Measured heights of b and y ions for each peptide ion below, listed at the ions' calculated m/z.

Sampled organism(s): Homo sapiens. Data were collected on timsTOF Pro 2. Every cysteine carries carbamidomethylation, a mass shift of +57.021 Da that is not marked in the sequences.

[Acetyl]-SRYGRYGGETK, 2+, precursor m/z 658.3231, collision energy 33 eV
- 286.151 <53> b2
- 434.225 <100> y4
- 449.214 <63> b3
- 491.246 <52> y5
- 654.309 <77> y6
- 662.337 <53> b5
- 810.410 <83> y7
- 867.432 <38> y8
- 1030.495 <52> y9

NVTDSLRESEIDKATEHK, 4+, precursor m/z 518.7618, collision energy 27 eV
- 284.172 <92> y2
- 413.214 <48> y3
- 471.256 <100> y8++
- 514.262 <70> y4
- 579.293 <83> y10++
- 585.299 <71> y5
- 622.810 <31> b11++
- 713.394 <38> y6
- 828.421 <68> y7
- 929.961 <48> y16++
- 941.505 <52> y8

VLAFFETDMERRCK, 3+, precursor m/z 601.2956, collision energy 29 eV
- 284.197 <21> b3
- 310.176 <33> y4++
- 431.265 <20> b4
- 440.218 <44> y6++
- 612.777 <24> y9++
- 686.311 <28> y10++
- 759.845 <25> y11++
- 795.364 <100> y12++
- 851.906 <40> y13++

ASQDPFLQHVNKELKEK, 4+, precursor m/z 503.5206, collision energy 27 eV
- 276.155 <93> y2
- 517.334 <89> y4
- 626.854 <51> y10++
- 646.377 <80> y5
- 756.930 <42> y12++
- 759.367 <64> b7
- 805.457 <100> y13++
- 862.970 <55> y14++
- 987.583 <41> y8
- 1124.642 <25> y9

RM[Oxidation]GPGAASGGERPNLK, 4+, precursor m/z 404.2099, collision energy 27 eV
- 304.144 <29> b2
- 361.165 <47> b3
- 407.233 <31> y7++
- 479.259 <31> y9++
- 514.778 <79> y10++
- 515.240 <100> b5
- 572.270 <27> b12++
- 586.277 <45> b6
- 627.394 <15> y5
- 813.458 <20> y7
- 870.479 <59> y8
- 957.511 <31> y9
- 1028.548 <13> y10

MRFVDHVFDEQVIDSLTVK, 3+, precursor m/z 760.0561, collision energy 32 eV
- 393.689 <72> b6++
- 443.224 <72> b7++
- 516.758 <100> b8++
- 534.286 <26> b4
- 547.345 <37> y5
- 574.271 <42> b9++
- 638.793 <64> b10++
- 649.313 <60> b5
- 662.372 <34> y6
- 702.822 <91> b11++
- 746.898 <66> y13++
- 752.356 <89> b12++
- 775.456 <56> y7
- 786.372 <30> b6
- 866.412 <45> b14++
- 872.941 <52> y15++
- 874.524 <36> y8
- 885.440 <37> b7
- 1002.583 <40> y9
- 1016.993 <66> b17++
- 1032.508 <37> b8
- 1131.626 <53> y10
- 1246.652 <41> y11
- 1276.578 <30> b10
- 1393.721 <37> y12

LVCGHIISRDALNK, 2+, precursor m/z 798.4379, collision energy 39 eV
- 373.190 <63> b3
- 374.240 <100> y3
- 445.277 <69> y4
- 560.304 <36> y5
- 567.271 <91> b5
- 680.355 <82> b6
- 716.405 <70> y6
- 793.439 <47> b7
- 803.437 <61> y7
- 916.521 <57> y8
- 1029.605 <78> y9
- 1151.599 <75> b10
- 1166.664 <60> y10
- 1223.686 <47> y11

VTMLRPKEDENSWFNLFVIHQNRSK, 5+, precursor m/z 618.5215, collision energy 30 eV
- 385.207 <77> y6++
- 390.246 <45> y3
- 441.749 <56> y7++
- 445.248 <36> b4
- 491.283 <15> y8++
- 504.289 <68> y4
- 564.817 <100> y9++
- 600.308 <36> b10++
- 601.349 <59> b5
- 621.359 <9> y10++
- 632.347 <31> y5
- 657.330 <44> b11++
- 678.381 <37> y11++
- 700.846 <47> b12++
- 751.915 <56> y12++
- 769.406 <48> y6
- 793.885 <35> b13++
- 826.497 <41> b7
- 844.955 <59> y13++
- 882.490 <26> y7
- 888.471 <38> y14++
- 924.441 <30> b15++
- 981.559 <26> y8
- 1070.566 <32> b9
- 1128.627 <26> y9